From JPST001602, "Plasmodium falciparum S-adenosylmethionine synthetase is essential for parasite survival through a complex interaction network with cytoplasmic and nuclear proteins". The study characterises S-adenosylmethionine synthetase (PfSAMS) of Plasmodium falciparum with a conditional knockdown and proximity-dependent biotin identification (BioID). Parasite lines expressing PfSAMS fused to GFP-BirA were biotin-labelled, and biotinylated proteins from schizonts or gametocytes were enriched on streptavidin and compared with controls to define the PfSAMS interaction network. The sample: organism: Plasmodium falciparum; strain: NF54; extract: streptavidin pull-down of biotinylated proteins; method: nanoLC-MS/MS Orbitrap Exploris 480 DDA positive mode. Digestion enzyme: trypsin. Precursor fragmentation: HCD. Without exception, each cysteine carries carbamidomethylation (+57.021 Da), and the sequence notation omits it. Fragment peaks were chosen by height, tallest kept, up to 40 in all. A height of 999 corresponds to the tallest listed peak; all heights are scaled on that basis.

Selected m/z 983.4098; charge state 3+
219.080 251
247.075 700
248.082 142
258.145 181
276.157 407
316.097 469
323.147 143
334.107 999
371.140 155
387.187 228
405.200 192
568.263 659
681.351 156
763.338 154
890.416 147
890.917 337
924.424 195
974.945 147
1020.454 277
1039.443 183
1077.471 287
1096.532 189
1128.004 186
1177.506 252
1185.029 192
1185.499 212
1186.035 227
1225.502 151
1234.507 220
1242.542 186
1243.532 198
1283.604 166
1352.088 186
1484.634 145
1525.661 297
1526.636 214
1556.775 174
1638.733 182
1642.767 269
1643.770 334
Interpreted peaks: 276.16 [y2 +EK]; 405.20 [y3 +E]; 568.26 [y4 +Y]; 681.35 [y5 +I]; 924.42 [y7 +NE]; 1039.44 [y8 +D]; 1525.66 [y12]; 763.34 [y12++]; 1638.73 [y13 +I]; 1020.45 [y17++]; 1077.47 [y18++ +N]; 1128.00 [y19++ +T]; 1185.03 [y20++ +N]; 1242.54 [y21++ +D]; 247.08 [b2 +MD]; 334.11 [b3 +S]; 258.15 [y2-H2O]; 387.19 [y3-H2O]; 316.10 [b3-H2O]; 219.08 [a2]
Rank 1: MDSMDNTNANDTINDEKDNEIYEEK
Estimated confidence: 0.99
Mods: none | Mass error: +3.5 ppm | Matched intensity: 61%